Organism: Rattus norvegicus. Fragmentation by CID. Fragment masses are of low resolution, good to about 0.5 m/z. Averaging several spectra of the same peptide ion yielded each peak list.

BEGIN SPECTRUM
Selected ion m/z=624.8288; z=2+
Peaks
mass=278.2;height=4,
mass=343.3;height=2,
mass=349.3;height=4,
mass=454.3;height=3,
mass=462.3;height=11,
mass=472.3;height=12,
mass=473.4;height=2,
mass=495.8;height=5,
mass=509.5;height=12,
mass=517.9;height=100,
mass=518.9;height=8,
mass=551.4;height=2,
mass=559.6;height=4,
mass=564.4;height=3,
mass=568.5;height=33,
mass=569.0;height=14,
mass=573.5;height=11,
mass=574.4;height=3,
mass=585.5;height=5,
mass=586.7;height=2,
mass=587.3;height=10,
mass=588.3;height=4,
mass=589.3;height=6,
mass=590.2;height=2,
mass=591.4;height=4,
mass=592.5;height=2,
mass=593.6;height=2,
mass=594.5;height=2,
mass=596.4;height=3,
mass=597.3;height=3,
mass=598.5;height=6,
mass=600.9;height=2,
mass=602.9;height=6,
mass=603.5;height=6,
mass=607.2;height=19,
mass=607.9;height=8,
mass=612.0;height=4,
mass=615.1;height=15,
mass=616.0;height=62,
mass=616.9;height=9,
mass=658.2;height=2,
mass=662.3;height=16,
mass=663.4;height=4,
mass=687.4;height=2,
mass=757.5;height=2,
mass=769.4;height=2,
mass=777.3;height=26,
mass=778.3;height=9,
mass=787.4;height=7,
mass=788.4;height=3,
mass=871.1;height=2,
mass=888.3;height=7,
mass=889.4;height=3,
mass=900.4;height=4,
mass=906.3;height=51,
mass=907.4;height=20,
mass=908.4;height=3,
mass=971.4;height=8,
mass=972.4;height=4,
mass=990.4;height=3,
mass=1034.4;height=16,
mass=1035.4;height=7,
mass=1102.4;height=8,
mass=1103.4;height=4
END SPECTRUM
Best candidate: LTKEDAELAMK
Chance of being right: 99%
Modifications: none | Intensity explained: 71% | Source protein: 2-Hydroxyacid oxidase 2 (Hao2, Q07523) | Location: 227-237
Identified fragments: 278.2 -> y2, 349.3 -> y3, 462.3 -> y4, 591.4 -> y5, 662.3 -> y6, 777.3 -> y7, 906.3 -> y8, 1034.4 -> y9, 517.9 -> y9++, 568.5 -> y10++, 343.3 -> b3, 472.3 -> b4, 587.3 -> b5, 658.2 -> b6, 787.4 -> b7, 900.4 -> b8, 971.4 -> b9, 1102.4 -> b10, 888.3 -> y8-H2O, 454.3 -> b4-H2O, 769.4 -> b7-H2O, 616.0 -> prec-H2O++, 473.4 -> b4 isotope, 588.3 -> b5 isotope, 663.4 -> y6 isotope, 778.3 -> y7 isotope, 788.4 -> b7 isotope, 907.4 -> y8 isotope, 972.4 -> b9 isotope, 1035.4 -> y9 isotope, 1103.4 -> b10 isotope